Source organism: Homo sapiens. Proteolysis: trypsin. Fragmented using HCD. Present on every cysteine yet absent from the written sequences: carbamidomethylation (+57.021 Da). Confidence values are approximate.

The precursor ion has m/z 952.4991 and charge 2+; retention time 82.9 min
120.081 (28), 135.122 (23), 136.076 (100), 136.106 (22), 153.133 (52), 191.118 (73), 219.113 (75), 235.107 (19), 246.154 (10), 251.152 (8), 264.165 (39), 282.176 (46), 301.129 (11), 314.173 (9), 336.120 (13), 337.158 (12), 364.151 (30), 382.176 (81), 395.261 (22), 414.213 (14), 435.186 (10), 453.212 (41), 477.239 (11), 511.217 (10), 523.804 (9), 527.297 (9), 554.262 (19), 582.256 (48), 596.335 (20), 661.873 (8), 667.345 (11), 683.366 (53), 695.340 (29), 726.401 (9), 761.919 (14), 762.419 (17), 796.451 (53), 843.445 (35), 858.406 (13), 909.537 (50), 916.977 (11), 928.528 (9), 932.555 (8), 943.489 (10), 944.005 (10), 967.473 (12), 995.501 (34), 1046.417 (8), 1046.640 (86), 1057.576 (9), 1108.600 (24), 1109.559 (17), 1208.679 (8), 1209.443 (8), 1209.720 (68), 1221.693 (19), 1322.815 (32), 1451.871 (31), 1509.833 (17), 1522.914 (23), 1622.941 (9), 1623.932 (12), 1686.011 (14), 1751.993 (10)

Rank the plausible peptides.
AFYAELYHIISSNLEK(+6.02)
Certainty: 99%

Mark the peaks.
mz,ion
136.076,Imm-Y
382.176,b3
219.113,b2
191.118,a2
683.366,y6
796.451,y7
153.133,y1
909.537,y8
582.256,b5
282.176,y2
453.212,b4
264.165,y2-18
843.445,y14(2+)
364.151,internal YAE
695.340,b6
120.081,Imm-F
135.122,y1-18
395.261,y3
136.106,y1-17
596.335,y5
554.262,a5
235.107,internal YA
762.419,y13(2+) iso1
761.919,y13(2+)
414.213,internal LYH
858.406,b7
667.345,a6
916.977,y15(2+)
301.129,internal YH
477.239,internal YAEL
511.217,internal FYAE
943.489,precursor-18(2+)
944.005,precursor-18(2+) iso1
523.804,y9(2+)
314.173,internal AEL
726.401,y12(2+)
527.297,internal LYHI
251.152,internal HI
661.873,y11(2+)

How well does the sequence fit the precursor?
Against the calculated m/z of 952.4984, the error is +0.7 ppm.

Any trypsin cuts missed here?
No missed sites.